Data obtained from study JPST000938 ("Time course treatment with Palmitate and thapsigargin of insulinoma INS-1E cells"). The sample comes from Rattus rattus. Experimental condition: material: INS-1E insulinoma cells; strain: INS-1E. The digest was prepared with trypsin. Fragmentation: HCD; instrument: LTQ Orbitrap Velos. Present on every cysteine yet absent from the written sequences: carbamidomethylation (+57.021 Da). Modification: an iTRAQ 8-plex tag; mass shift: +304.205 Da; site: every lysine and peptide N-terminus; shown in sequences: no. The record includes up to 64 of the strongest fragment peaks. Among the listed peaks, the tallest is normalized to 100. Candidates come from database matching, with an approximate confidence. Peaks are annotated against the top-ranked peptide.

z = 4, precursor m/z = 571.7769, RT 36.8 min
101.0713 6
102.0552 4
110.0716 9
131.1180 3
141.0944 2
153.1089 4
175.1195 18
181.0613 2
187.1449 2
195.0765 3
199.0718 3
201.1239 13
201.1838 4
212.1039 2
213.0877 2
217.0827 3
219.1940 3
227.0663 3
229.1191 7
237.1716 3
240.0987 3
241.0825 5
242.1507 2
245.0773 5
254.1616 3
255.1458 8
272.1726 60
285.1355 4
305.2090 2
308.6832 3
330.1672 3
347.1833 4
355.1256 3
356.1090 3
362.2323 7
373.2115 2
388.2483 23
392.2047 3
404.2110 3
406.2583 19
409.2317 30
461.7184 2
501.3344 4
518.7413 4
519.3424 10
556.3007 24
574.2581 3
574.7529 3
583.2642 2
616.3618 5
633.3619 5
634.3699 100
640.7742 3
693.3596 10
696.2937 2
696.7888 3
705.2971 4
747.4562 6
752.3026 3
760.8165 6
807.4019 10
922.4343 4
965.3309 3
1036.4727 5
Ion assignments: 175.1195 [y1]; 272.1726 [y2]; 409.2317 [y3]; 556.3007 [y4]; 693.3596 [y5]; 347.1833 [y5^2]; 807.4019 [y6]; 922.4343 [y7]; 461.7184 [y7^2]; 1036.4727 [y8]; 518.7413 [y8^2]; 583.2642 [y9^2]; 640.7742 [y10^2]; 705.2971 [y11^2]; 406.2583 [b1]; 519.3424 [b2]; 634.3699 [b3]; 747.4562 [b4]; 254.1616 [y2-H2O]; 255.1458 [y2-NH3]; 392.2047 [y3-NH3]; 574.2581 [y9-H2O^2]; 574.7529 [y9-NH3^2]; 696.2937 [y11-H2O^2]; 696.7888 [y11-NH3^2]; 760.8165 [y12-NH3^2]; 501.3344 [b2-H2O]; 616.3618 [b3-H2O]; 201.1239 [LD-CO internal]; 217.0827 [ED-CO internal]; 227.0663 [ED-H2O internal]; 229.1191 [LD internal]; 242.1507 [IQ internal]; 245.0773 [ED internal]; 285.1355 [HF internal]; 101.0713 [immonium Q]; 102.0552 [immonium E]; 110.0716 [immonium H]; 305.2090 [whole tag]
Matches:
* TLDIQEDENDNHFHPR [firm]
PTMs: only the fixed ones; Chemical formula: C90[13C]7H146N29[15N]O34; Error: -1.7 ppm; Share of listed intensity explained: 81%; Precursor neutral mass: 2283.078 Da; Peptide ends: one end was not made by the enzyme